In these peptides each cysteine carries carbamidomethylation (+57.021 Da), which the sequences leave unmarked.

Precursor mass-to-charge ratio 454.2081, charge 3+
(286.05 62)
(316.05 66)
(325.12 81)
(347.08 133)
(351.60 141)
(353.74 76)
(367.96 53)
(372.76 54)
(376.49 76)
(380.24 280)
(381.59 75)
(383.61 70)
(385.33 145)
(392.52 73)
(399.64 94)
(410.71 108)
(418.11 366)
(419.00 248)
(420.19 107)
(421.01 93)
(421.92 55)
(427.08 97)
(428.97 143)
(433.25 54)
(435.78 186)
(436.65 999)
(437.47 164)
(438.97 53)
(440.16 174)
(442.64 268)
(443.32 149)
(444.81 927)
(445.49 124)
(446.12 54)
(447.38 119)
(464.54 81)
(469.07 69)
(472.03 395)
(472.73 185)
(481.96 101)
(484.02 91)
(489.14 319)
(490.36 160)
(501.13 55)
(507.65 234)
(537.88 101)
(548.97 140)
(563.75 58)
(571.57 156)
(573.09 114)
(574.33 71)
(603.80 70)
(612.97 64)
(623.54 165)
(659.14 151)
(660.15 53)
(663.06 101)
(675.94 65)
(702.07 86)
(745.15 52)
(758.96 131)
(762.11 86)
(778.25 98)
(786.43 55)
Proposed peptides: {"HAGM(ox)AM(ox)AGLAADGR": "95%"}
Molecular formula: C53H89N19O19S2 | Mass error: +0.1 ppm | Source protein: Proteasome subunit alpha type (KP509_09G057400, A0A8T2U885) | Residues: 73-86 | Organism: Ceratopteris richardii | Order not fixed by the main ion series: H1-A5, D12-R14
Assigned peaks: 316.05 [b6^2]; 347.08 [y3]; 351.60 [b7^2]; 380.24 [b8^2]; 418.11 [y4]; 436.65 [b9^2]; 472.03 [b10^2]; 484.02 [b5]; 489.14 [y5]; 507.65 [b11^2]

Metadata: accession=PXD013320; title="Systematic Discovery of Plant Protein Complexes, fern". Material from Ceratopteris richardii was analysed. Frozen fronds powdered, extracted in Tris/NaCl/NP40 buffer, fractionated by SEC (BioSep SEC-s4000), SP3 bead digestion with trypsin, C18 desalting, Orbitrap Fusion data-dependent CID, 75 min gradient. Conditions of this sample: run type: fraction series; material: frond extract; extract: native extract, size exclusion chromatography. Digestion was done with trypsin. Instrument for these spectra: Orbitrap Fusion. Expect fragment mass errors of up to 0.5 m/z.